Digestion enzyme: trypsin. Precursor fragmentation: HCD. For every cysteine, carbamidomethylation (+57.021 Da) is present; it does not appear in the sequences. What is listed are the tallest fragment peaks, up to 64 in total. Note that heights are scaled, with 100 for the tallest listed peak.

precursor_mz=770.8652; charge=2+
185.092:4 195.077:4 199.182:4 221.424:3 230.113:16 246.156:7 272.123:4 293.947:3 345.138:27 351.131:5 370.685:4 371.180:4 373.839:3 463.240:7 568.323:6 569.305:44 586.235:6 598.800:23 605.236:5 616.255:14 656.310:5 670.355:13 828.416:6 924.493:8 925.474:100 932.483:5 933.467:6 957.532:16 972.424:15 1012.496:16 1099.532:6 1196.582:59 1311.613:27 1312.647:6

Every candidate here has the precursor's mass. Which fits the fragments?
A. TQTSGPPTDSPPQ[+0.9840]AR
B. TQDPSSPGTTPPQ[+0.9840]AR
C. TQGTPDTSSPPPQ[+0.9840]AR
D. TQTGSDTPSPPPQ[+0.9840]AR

Pick B, TQDPSSPGTTPPQ[+0.9840]AR. The matched b and y ions number 6 for A, 16 for B, 6 for C and 6 for D.

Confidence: confident
Annotation: int. PS 185.092, b2 230.113, y2 246.156, int. PSS 272.123, b3 345.138, y9²⁺ 463.240, y5 569.305, y12²⁺ 598.800, b6 616.255, y13²⁺ 656.310, y6 670.355, y8 828.416, y9 925.474, b10 972.424, y10 1012.496, y11 1099.532, y12 1196.582, y13 1311.613